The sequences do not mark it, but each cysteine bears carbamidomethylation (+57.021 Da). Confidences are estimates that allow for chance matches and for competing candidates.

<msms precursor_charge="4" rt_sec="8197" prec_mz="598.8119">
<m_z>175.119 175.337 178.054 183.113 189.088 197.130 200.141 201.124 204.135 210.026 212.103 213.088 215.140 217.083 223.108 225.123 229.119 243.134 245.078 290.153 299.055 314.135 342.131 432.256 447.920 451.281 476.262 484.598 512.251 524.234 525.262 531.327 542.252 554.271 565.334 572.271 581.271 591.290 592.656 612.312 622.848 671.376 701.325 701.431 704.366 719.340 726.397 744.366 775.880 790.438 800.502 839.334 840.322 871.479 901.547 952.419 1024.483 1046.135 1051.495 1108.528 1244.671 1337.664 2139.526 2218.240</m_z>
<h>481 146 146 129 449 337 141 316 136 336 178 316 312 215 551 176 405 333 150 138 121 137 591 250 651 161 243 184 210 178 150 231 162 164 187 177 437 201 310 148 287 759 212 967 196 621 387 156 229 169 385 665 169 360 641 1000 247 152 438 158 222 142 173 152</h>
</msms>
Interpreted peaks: y1 175.12 | y3 432.26 | y4 531.33 | y6 701.43 | y7 800.50 | y8 901.55 | y8++ 451.28 | y10++ 565.33 | y11 1244.67 | y11++ 622.85 | y12++ 671.38 | y12+++ 447.92 | b7 839.33 | b8 952.42 | b9 1051.50 | a2 223.11 | int VT-H2O 183.11 | int VP 197.13 | int VT 201.12 | int PD 213.09 | int EL-CO 215.14 | int DE-CO 217.08 | int EL-H2O 225.12 | int EV 229.12 | int EL 243.13 | int DE 245.08 | int PDE 342.13
Top candidate: SYMDRGELVPDEVTVGIVKER (very high)
Modifications: none
Precursor error: +3.4 ppm
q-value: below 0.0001

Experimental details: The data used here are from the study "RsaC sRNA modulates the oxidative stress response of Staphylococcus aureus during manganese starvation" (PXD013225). The sample material stems from Staphylococcus aureus. Sample details: material: cytoplasmic proteins; method: label-free nanoLC-MS/MS. The peptides come from proteins digested with trypsin.